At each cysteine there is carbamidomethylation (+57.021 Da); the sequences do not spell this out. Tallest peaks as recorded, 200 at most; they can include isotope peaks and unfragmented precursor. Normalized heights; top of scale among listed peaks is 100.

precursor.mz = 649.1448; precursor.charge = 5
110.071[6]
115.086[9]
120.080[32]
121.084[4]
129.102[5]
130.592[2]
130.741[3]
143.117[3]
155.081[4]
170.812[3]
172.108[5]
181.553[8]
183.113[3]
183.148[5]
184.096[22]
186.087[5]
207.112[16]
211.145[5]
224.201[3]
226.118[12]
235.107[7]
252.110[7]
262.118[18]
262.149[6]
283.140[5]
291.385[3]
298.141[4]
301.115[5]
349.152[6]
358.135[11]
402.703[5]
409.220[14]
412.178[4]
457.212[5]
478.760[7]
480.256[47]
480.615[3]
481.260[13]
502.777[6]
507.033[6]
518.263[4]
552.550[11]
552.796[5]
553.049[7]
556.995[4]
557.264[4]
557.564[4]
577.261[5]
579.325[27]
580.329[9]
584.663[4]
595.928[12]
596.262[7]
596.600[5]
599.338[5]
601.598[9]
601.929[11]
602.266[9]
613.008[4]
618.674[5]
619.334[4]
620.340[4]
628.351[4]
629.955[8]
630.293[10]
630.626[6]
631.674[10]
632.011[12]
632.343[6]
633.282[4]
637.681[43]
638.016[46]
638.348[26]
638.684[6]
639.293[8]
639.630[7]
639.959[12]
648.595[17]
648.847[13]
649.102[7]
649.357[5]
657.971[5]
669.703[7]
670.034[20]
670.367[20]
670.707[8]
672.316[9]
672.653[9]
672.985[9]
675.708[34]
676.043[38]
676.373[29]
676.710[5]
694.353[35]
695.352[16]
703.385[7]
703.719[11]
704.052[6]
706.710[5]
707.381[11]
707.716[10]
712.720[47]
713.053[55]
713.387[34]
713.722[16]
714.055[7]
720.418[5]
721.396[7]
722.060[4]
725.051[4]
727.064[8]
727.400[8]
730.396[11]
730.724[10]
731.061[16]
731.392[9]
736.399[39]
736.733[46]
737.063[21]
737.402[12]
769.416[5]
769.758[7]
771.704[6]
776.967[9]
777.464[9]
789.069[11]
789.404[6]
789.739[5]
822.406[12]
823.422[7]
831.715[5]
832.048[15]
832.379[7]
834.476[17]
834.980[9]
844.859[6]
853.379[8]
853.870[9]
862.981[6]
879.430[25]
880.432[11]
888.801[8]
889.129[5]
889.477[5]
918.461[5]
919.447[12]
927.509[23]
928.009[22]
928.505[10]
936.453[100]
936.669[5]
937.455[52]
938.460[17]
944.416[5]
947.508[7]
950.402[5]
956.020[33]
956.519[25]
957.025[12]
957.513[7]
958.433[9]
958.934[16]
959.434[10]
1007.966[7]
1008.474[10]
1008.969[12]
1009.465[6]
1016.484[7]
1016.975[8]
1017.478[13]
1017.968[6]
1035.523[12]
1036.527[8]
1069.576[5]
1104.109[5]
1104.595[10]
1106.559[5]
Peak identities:
y2+ +SR	262.149
y3+ +F	409.220
y4+ +A	480.256
y5+ +V	579.325
y6+ +D	694.353
y7+ +Q	822.406
y8+ +G	879.430
y9+ +G	936.453
y10+ +V	1035.523
y10++	518.263
y11+ +A	1106.559
b13++	720.418
b13+++	480.615
b14++ +L	776.967
b15++ +D	834.476
b16++ +G	862.981
b17++ +E	927.509
b17+++	618.674
b18++ +G	956.020
b18+++	637.681
b19+++ +P	670.034
b20+++ +Q	712.720
b21+++ +A	736.399
b22+++ +V	769.416
y7-H2O++	402.703
b18-NH3++	947.508
internal GP	155.081
internal GQ	186.087
internal FS-CO	207.112
internal PQ	226.118
internal FS	235.107
internal GPQ	283.140
internal GQD	301.115
internal GGQD	358.135
immonium F	120.080
immonium F isotope	121.084
y4+ isotope	481.260
y5+ isotope	580.329
b18+++ isotope	638.016
b18+++ 2nd isotope	638.348
b18+++ 3rd isotope	638.684
b19+++ isotope	670.367
b19+++ 2nd isotope	670.707
y6+ isotope	695.352
b20+++ isotope	713.053
b20+++ 2nd isotope	713.387
b20+++ 3rd isotope	713.722
b21+++ isotope	736.733
b21+++ 2nd isotope	737.063
b21+++ 3rd isotope	737.402
b14++ isotope	777.464
b15++ isotope	834.980
y8+ isotope	880.432
b17++ isotope	928.009
b17++ 2nd isotope	928.505
y9+ isotope	937.455
y9+ 2nd isotope	938.460
b18++ isotope	956.519
b18++ 2nd isotope	957.025
y10+ isotope	1036.527
Putative peptide: SKLRPAKSQDKSLLDGEGPQAVGGQDVAFSR
Reliability: 0.99
Mods: none
Theoretical neutral mass: 3240.6851 Da
Mass error: +0.8 ppm
Intensity explained: 55%
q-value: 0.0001
Protein match: SH3 and PX domain-containing protein 2B (SH3PXD2B, A1X283)
Order not fixed by the main ion series: S1-L13, S30-R31

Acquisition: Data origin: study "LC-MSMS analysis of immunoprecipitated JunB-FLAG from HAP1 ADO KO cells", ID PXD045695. Sample source (organism): Homo sapiens. Protein digestion was performed with trypsin. Acquisition details: instrument Orbitrap Eclipse, fragmentation HCD.